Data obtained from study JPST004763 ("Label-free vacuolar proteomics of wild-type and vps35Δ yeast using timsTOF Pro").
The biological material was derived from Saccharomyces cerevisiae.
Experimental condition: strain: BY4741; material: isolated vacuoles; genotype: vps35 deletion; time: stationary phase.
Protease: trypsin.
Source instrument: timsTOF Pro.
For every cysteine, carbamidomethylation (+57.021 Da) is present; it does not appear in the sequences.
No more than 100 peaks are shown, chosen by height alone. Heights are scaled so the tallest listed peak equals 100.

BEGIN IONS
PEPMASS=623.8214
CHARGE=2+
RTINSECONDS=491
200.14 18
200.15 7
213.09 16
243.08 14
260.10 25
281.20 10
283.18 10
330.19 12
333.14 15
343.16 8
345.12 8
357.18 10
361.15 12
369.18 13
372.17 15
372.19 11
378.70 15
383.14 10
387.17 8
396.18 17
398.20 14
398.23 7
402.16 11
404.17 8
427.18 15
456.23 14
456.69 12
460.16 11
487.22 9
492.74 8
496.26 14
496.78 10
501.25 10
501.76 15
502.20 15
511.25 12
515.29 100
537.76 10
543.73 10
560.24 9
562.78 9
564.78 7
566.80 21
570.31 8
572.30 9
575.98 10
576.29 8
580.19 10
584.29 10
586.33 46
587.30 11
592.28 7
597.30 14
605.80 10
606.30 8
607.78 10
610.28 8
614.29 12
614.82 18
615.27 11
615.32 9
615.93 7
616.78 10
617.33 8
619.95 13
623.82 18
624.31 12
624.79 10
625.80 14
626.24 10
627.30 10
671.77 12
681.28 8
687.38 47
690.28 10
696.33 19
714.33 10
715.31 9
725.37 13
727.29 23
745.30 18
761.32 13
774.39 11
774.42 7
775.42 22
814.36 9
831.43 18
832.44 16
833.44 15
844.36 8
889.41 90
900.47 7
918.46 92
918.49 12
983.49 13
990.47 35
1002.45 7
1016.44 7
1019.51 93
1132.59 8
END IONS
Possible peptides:
  NLTSGSTAPATAR	firm
PTMs: none
Molecular formula: C50H87N17O20
Theoretical neutral mass: 1245.6313 Da
Backbone bonds with an ion: 8 of 12
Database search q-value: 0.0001
Stretches of unproven order: P9-R13
Peak assignments: 200.14 is a2, 357.18 is int(STAP), 378.70 is y8-H2O^2+, 398.20 is b4-H2O, 501.25 is y11-H2O^2+, 501.76 is y11-NH3^2+, 515.29 is y5, 566.80 is y12^2+, 586.33 is y6, 614.82 is precursor-H2O^2+, 615.32 is precursor-H2O^2+ isotope, 623.82 is precursor^2+, 687.38 is y7, 714.33 is b8-H2O, 774.42 is y8, 831.43 is y9, 832.44 is y9 isotope, 833.44 is y9 2nd isotope, 900.47 is y10-H2O, 918.46 is y10, 983.49 is b11-H2O, 1019.51 is y11, 1132.59 is y12